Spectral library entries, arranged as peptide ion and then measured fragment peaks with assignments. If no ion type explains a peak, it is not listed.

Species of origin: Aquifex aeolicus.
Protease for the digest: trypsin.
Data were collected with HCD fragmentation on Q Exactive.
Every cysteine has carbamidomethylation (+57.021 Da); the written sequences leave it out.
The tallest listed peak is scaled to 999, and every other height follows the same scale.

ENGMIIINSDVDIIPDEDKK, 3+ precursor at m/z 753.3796
199.180	134	internal II-28
202.082	49	internal NS
226.082	140	b(2)-18
227.175	118	internal II
228.134	56	internal IN
244.093	50	b(2)
275.208	105	y(2)
283.103	188	b(3)-18
301.114	150	b(3)
302.153	45	internal GMI
317.109	53	internal NSD
366.182	69	y(6)^2
390.234	39	y(3)
414.144	185	b(4)-18
430.193	41	internal INSD
432.153	56	b(4)
457.156	89	internal PDED
519.277	79	y(4)
527.227	96	b(5)-18
545.237	46	b(5)
585.251	124	internal PDEDK
640.312	61	b(6)-18
641.299	52	b(6)-17
658.319	51	b(6)
713.348	62	y(6)-18
731.357	999	y(6)
744.364	80	y(13)^2
800.906	108	y(14)^2
844.441	270	y(7)
857.451	111	y(15)^2
913.992	46	y(16)^2
957.524	106	y(8)
1072.551	241	y(9)
1171.625	97	y(10)
1286.649	61	y(11)
1373.680	95	y(12)
1487.722	122	y(13)
Probability: 0.99